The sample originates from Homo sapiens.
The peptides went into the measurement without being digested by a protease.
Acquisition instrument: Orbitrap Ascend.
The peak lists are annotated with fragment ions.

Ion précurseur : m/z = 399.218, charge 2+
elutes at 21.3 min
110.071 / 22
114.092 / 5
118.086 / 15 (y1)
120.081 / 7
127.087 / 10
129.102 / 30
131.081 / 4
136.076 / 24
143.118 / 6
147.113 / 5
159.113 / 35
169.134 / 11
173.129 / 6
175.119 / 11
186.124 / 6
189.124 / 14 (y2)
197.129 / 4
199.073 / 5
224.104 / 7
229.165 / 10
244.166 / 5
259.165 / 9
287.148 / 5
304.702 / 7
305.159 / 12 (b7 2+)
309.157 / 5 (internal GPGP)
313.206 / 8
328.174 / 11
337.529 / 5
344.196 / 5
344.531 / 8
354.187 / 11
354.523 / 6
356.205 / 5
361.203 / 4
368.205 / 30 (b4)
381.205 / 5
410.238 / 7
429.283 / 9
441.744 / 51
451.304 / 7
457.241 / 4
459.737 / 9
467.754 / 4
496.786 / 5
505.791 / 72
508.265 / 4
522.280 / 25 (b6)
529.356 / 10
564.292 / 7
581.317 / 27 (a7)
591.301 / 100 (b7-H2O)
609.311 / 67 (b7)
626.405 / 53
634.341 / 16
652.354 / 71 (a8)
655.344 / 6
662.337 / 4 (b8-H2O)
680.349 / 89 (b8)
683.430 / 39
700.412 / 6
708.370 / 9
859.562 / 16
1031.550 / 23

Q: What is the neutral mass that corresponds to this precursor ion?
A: M = (m/z − 1.00728) × 2 = 796.421 Da.

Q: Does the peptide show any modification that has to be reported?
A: Modifications to report: none.

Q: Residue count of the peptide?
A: Length: 9 residues.

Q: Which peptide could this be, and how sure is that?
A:
1. RGPGPGSAV (99%)

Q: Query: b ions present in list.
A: b4, b6, b7 and b8.

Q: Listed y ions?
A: y1 and y2.